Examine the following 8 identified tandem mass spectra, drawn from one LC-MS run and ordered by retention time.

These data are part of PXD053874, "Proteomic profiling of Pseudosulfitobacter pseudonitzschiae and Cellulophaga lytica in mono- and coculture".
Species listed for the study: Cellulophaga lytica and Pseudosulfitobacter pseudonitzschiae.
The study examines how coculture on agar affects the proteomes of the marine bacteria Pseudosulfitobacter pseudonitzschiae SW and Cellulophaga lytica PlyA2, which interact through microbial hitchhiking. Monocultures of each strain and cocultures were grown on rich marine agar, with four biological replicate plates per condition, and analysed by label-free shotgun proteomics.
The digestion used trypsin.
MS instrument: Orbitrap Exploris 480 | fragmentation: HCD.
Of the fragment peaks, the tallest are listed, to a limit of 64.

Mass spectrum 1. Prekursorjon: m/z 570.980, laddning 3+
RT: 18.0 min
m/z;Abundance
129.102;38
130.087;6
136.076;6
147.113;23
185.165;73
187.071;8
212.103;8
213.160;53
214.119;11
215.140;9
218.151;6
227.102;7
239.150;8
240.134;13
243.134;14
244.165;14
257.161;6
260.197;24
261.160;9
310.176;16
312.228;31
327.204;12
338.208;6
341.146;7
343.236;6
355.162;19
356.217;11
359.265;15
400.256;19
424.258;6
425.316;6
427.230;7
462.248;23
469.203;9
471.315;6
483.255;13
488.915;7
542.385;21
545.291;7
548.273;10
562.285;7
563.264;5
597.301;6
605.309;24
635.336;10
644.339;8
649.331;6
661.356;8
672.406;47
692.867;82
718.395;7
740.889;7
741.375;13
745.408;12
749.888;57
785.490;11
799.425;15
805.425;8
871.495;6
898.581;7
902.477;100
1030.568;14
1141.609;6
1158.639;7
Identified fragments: 147.113 [y(1)] | 260.197 [y(2)] | 605.309 [y(5)] | 718.395 [y(6)] | 805.425 [y(7)] | 902.477 [y(8)] | 1030.568 [y(9)] | 1158.639 [y(10)] | 644.339 [y(11)++] | 692.867 [y(12)++] | 462.248 [y(12)+++] | 749.888 [y(13)++] | 799.425 [y(14)++] | 213.160 [b(2)] | 327.204 [b(3)] | 424.258 [b(4)] | 129.102 [y(1)-H2O] | 130.087 [y(1)-NH3] | 1141.609 [y(10)-NH3] | 635.336 [y(11)-H2O++] | 740.889 [y(13)-H2O++] | 741.375 [y(13)-NH3++] | 310.176 [b(3)-NH3] | 185.165 [a(2)] | 212.103 [internal NP] | 214.119 [internal VN] | 227.102 [internal PE] | 257.161 [internal QK] | 341.146 [internal NPE] | 355.162 [internal PEQ] | 469.203 [internal NPEQ] | 483.255 [internal PEQK]
Putative peptide: IVNPEQKPSIGC[+71.0371]NIK
ID confidence: 90%
From protein: Alkyl hydroperoxide reductase/ Thiol specific antioxidant/ Mal allergen (Celly_0134, F0RG09) | Protein positions: 168-182 | Species: Cellulophaga lytica

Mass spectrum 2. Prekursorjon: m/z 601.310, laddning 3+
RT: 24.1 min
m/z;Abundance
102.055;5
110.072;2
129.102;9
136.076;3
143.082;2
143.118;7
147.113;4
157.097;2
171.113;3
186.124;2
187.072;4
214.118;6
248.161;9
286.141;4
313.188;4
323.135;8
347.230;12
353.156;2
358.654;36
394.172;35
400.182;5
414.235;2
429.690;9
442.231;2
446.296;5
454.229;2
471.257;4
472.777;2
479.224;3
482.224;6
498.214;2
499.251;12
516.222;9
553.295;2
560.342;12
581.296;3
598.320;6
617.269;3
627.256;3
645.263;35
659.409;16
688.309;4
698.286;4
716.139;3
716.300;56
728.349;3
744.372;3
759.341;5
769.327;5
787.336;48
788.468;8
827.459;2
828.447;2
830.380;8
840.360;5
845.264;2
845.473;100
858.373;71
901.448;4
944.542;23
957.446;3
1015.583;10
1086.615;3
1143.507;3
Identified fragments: 147.113 [y(1)] | 248.161 [y(2)] | 347.230 [y(3)] | 446.296 [y(4)] | 560.342 [y(5)] | 659.409 [y(6)] | 845.473 [y(8)] | 944.542 [y(9)] | 472.777 [y(9)++] | 1015.583 [y(10)] | 1086.615 [y(11)] | 353.156 [b(4)] | 516.222 [b(5)] | 645.263 [b(6)] | 323.135 [b(6)++] | 716.300 [b(7)] | 358.654 [b(7)++] | 787.336 [b(8)] | 394.172 [b(8)++] | 858.373 [b(9)] | 429.690 [b(9)++] | 957.446 [b(10)] | 479.224 [b(10)++] | 1143.507 [b(12)] | 728.349 [b(15)++] | 129.102 [y(1)-H2O] | 827.459 [y(8)-H2O] | 828.447 [y(8)-NH3] | 414.235 [y(8)-H2O++] | 498.214 [b(5)-H2O] | 627.256 [b(6)-H2O] | 698.286 [b(7)-H2O] | 769.327 [b(8)-H2O] | 840.360 [b(9)-H2O] | 617.269 [a(6)] | 688.309 [a(7)] | 759.341 [a(8)] | 830.380 [a(9)] | 143.082 [internal AA] | 143.118 [internal AV-CO] | 157.097 [internal VG] | 171.113 [internal AV] | 186.124 [internal VN-CO] | 187.072 [internal GE] | 214.118 [internal VN] | 286.141 [internal VGE] | 313.188 [internal VNV] | 400.182 [internal GEVN] | 442.231 [internal EVNV] | 102.055 [E immonium] | 110.072 [H immonium] | 136.076 [Y immonium]
Putative peptide: HGGTYEAAAVGEVNVVTK
ID confidence: 99%
Formula: C78H124N22O27 | From protein: Phosphoglucosamine mutase (Celly_2816, F0RBI3) | Protein positions: 304-321 | Species: Cellulophaga lytica

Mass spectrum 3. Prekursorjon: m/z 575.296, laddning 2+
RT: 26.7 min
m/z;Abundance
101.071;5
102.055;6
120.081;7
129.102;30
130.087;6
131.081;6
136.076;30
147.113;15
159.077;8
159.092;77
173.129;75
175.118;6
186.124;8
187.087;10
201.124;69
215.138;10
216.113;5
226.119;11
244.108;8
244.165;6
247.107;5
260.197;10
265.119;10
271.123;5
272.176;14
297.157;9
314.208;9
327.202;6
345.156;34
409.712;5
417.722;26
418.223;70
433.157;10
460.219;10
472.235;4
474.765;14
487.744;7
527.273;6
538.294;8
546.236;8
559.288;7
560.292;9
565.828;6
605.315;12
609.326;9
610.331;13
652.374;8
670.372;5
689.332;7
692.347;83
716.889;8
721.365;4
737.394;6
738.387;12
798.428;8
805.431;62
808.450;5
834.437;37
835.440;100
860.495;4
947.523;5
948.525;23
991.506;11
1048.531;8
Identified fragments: 147.113 [y(1)] | 260.197 [y(2)] | 605.315 [y(5)] | 692.347 [y(6)] | 805.431 [y(7)] | 991.506 [y(8)] | 1048.531 [y(9)] | 159.077 [b(2)] | 345.156 [b(3)] | 129.102 [y(1)-H2O] | 130.087 [y(1)-NH3] | 487.744 [y(8)-NH3++] | 131.081 [a(2)] | 433.157 [internal SSEE] | 102.055 [E immonium] | 159.092 [W immonium]
Putative peptide: TGWISSEEIK
ID confidence: 99%
Formula: C51H80N12O18 | From protein: Tetratricopeptide TPR_1 repeat-containing protein (Celly_1146, F0RFM6) | Protein positions: 238-247 | Species: Cellulophaga lytica

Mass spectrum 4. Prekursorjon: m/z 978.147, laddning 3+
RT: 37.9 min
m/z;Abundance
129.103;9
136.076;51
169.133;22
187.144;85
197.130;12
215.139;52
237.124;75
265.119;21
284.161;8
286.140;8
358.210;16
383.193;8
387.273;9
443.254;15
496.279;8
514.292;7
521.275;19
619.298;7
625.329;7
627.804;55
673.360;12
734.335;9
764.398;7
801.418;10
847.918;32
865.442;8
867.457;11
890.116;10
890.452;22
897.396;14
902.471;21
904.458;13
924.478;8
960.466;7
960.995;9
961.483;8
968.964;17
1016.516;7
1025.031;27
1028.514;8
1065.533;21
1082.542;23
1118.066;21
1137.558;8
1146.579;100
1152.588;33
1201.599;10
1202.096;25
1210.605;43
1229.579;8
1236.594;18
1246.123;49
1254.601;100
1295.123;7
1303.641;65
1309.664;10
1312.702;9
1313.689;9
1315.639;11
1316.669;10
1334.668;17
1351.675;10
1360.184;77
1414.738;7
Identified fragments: 358.210 [y(3)] | 521.275 [y(4)] | 764.398 [y(6)] | 865.442 [y(7)] | 1028.514 [y(8)] | 1254.601 [y(10)] | 627.804 [y(10)++] | 1236.594 [y(21)++] | 1334.668 [y(23)++] | 890.116 [y(23)+++] | 265.119 [b(2)] | 129.103 [y(1)-H2O] | 619.298 [y(10)-NH3++] | 237.124 [a(2)] | 284.161 [internal PVS] | 286.140 [internal GLD] | 625.329 [internal PVSLNN] | 734.335 [internal PEYTKD] | 136.076 [Y immonium] | 890.452 [y(23)+++ isotope]
Putative peptide: TYPVSLNNLEGLDYVPEYTKDYPNK
ID confidence: 90%
Formula: C134H198N30O44 | From protein: Secreted dipeptidyl-peptidase IV family protein (Celly_0995, F0RE62) | Protein positions: 293-317 | Species: Cellulophaga lytica

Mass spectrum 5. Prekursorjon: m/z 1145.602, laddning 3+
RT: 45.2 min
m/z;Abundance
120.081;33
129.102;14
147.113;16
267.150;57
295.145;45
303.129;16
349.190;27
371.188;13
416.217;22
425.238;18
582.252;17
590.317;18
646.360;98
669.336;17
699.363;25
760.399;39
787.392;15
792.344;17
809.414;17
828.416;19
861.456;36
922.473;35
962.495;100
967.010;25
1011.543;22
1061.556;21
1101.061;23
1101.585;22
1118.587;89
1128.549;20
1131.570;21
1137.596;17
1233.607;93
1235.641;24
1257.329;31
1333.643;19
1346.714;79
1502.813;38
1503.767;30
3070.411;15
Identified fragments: 147.113 [y(1)] | 349.190 [y(3)] | 646.360 [y(6)] | 760.399 [y(7)] | 861.456 [y(8)] | 962.495 [y(9)] | 1061.556 [y(10)] | 1118.587 [y(11)] | 1233.607 [y(12)] | 1346.714 [y(13)] | 1502.813 [y(15)] | 1101.061 [y(21)++] | 295.145 [b(2)] | 922.473 [b(8)] | 967.010 [b(17)++] | 1101.585 [b(20)++] | 129.102 [y(1)-H2O] | 792.344 [b(7)-NH3] | 267.150 [a(2)] | 416.217 [internal VTTN] | 120.081 [F immonium]
Putative peptide: FFIDTANLAQIKEAQELGVLDGVTTNPSLMAK
ID confidence: 90%
Formula: C153H248N38O49S | From protein: Probable transaldolase (tal, F0R9Y7) | Protein positions: 3-34 | Species: Cellulophaga lytica

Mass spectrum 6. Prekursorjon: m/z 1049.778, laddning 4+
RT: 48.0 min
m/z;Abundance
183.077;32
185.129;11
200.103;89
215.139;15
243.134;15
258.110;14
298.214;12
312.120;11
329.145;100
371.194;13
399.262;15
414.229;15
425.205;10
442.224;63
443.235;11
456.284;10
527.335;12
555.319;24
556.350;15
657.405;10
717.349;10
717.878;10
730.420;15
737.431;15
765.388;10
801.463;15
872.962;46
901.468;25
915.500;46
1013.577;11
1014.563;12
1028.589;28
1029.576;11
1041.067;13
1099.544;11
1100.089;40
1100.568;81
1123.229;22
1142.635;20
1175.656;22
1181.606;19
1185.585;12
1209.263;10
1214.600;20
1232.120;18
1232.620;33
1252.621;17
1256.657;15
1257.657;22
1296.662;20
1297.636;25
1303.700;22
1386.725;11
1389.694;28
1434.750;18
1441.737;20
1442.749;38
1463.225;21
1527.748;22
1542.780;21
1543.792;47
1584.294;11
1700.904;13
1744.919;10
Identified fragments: 730.420 [y(6)] | 801.463 [y(7)] | 915.500 [y(8)] | 1028.589 [y(9)] | 1175.656 [y(10)] | 1303.700 [y(11)] | 1434.750 [y(12)] | 717.878 [y(12)++] | 1744.919 [y(15)] | 872.962 [y(15)++] | 1100.089 [y(19)++] | 1181.606 [y(20)++] | 1232.120 [y(21)++] | 1296.662 [y(22)++] | 1389.694 [y(23)++] | 1463.225 [y(24)++] | 1527.748 [y(25)++] | 1584.294 [y(26)++] | 1185.585 [y(30)+++] | 1214.600 [y(31)+++] | 200.103 [b(2)] | 329.145 [b(3)] | 442.224 [b(4)] | 555.319 [b(5)] | 901.468 [b(9)] | 527.335 [y(4)-H2O] | 183.077 [b(2)-NH3] | 312.120 [b(3)-NH3] | 425.205 [b(4)-NH3] | 215.139 [internal EL-CO] | 243.134 [internal EL] | 258.110 [internal QE] | 371.194 [internal QEL] | 1232.620 [y(21)++ isotope]
Putative peptide: AQELLSSTAQLEFWETYPKNDPNVMQFINAANEKLR
ID confidence: 99%
Formula: C187H287N49O59S | From protein: Multifunctional fusion protein (secD, F0RGC4) | Protein positions: 233-268 | Species: Cellulophaga lytica

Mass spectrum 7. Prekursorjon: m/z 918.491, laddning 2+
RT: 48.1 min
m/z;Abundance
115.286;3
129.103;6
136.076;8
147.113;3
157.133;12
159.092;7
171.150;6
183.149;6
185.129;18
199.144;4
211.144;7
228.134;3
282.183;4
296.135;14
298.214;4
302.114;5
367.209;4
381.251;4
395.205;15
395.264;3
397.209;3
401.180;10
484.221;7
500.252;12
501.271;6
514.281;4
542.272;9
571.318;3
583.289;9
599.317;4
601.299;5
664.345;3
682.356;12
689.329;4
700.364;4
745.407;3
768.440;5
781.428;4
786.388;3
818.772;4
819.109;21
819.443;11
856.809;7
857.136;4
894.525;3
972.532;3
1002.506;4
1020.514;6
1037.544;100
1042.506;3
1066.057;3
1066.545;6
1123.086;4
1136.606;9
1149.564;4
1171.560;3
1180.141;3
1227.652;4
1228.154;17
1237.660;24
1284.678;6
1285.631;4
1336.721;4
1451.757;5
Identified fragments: 768.440 [y(6)] | 1037.544 [y(9)] | 1136.606 [y(10)] | 1237.660 [y(11)] | 1336.721 [y(12)] | 1451.757 [y(13)] | 199.144 [b(2)] | 500.252 [b(4)] | 599.317 [b(5)] | 700.364 [b(6)] | 1020.514 [y(9)-NH3] | 367.209 [b(3)-H2O] | 682.356 [b(6)-H2O] | 781.428 [b(7)-H2O] | 171.150 [a(2)] | 302.114 [internal WD] | 401.180 [internal VWD] | 136.076 [Y immonium] | 159.092 [W immonium]
Putative peptide: VVWDVTVPGDYIFAVR
ID confidence: 90%
Formula: C88H130N20O23 | From protein: Two component regulator three Y domain-containing protein (Celly_0238, F0RH35) | Protein positions: 1879-1894 | Species: Cellulophaga lytica

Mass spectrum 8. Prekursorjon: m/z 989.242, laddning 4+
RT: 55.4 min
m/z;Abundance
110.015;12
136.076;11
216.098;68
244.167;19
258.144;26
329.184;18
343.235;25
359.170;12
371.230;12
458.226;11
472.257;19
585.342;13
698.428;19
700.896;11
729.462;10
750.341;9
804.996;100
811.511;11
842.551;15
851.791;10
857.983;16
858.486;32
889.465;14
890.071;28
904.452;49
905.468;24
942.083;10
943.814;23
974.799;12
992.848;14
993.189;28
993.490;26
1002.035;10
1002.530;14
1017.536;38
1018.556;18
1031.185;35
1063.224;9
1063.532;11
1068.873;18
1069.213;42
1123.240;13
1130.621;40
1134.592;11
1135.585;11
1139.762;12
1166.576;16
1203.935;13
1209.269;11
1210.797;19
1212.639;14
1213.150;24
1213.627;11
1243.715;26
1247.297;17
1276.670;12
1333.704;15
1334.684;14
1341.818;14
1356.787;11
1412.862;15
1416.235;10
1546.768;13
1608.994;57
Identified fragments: 700.896 [y(12)++] | 1002.035 [y(18)++] | 1134.592 [y(20)++] | 1212.639 [y(22)++] | 1276.670 [y(24)++] | 1333.704 [y(25)++] | 889.465 [y(25)+++] | 943.814 [y(26)+++] | 992.848 [y(27)+++] | 1031.185 [y(28)+++] | 1068.873 [y(29)+++] | 1123.240 [y(30)+++] | 1209.269 [y(32)+++] | 216.098 [b(2)] | 329.184 [b(3)] | 458.226 [b(4)] | 750.341 [b(6)] | 136.076 [Y immonium] | 993.189 [y(27)+++ isotope] | 1002.530 [y(18)++ isotope] | 1069.213 [y(29)+++ isotope] | 1213.150 [y(22)++ isotope]
Putative peptide: SQIEEYIDFYNGAGVQHMALATDNIIETVTALRDR
ID confidence: 90%
Formula: C172H269N47O58S | From protein: 4-hydroxyphenylpyruvate dioxygenase (Celly_1077, F0REV1) | Protein positions: 253-287 | Species: Cellulophaga lytica
Probably co-isolated: TVGLPVAMAALLILNNKIK/2 at m/z 990.11, with 258.144 [b(3)] | 371.230 [b(4)] | 729.462 [y(6)] | 842.551 [y(7)] | 1139.762 [y(10)] | 1210.797 [y(11)] | 1412.862 [y(13)] | 1608.994 [y(15)]